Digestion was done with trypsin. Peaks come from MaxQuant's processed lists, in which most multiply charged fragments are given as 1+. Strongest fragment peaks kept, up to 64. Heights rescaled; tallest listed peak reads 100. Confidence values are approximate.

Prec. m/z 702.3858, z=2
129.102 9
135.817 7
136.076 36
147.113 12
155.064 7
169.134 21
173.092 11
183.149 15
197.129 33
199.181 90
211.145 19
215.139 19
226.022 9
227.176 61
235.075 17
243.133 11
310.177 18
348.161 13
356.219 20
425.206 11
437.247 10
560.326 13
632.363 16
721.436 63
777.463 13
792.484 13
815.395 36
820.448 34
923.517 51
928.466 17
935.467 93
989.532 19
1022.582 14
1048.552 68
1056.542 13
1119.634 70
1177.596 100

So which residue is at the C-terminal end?
Lysine (K)

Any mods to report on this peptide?
No reportable modification.

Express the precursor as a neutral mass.
The value is 1402.757 Da, the product of (m/z − 1.00728) and 2.

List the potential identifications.
* ILEIDSTSVEVAK, probability 99%

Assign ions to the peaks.
y1-H2O: 129.102
y1: 147.113
a2: 199.181
int. LE-CO: 215.139
b2: 227.176
int. LE: 243.133
b3: 356.219
y6: 632.363
y8: 820.448
y9: 935.467
y10: 1048.552
y11: 1177.596